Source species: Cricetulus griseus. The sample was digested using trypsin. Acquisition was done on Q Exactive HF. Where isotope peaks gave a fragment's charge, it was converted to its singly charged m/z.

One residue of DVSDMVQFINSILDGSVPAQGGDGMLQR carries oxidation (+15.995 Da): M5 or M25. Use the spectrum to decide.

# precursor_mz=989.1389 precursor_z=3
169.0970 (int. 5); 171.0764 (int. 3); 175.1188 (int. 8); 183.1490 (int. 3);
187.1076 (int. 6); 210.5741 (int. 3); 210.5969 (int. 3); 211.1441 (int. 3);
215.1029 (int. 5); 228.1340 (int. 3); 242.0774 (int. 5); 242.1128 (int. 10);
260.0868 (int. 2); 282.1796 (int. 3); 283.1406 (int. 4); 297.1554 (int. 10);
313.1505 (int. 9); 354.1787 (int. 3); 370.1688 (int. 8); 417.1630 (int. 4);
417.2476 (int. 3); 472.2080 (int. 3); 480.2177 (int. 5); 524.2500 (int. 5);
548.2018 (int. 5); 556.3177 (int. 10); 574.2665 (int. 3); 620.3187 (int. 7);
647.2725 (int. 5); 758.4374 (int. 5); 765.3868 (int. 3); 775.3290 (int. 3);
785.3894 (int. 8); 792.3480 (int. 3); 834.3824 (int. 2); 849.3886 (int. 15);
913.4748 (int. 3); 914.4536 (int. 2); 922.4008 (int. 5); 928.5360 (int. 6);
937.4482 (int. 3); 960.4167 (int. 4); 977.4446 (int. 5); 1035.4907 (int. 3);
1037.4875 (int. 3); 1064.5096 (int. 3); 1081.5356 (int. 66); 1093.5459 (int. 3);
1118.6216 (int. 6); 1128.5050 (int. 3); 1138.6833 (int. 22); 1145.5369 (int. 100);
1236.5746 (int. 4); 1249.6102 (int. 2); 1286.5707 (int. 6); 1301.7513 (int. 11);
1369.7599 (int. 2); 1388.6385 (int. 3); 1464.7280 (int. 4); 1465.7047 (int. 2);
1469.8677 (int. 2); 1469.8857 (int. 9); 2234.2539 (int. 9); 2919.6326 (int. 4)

The modification lies on M25, hence DVSDMVQFINSILDGSVPAQGGDGM[+15.9949]LQR. Looking at y5 at 620.3187, y8 at 849.3886 and y11 at 1145.5369, the match is with M25, not with M5.

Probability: 99%
Fragment ions:
175.1188  y1
187.1076  a2
215.1029  b2
242.0774  int. DGS-18
260.0868  int. DGS
297.1554  int. PAQ
354.1787  int. PAQG
417.1630  b4
480.2177  y9-18^2
548.2018  b5
556.3177  y5-64
620.3187  y5
647.2725  b6
775.3290  b7
785.3894  y8-64
849.3886  y8
922.4008  b8
960.4167  y9-17
977.4446  y9
1035.4907  b9
1081.5356  y11-64
1128.5050  y11-17
1145.5369  y11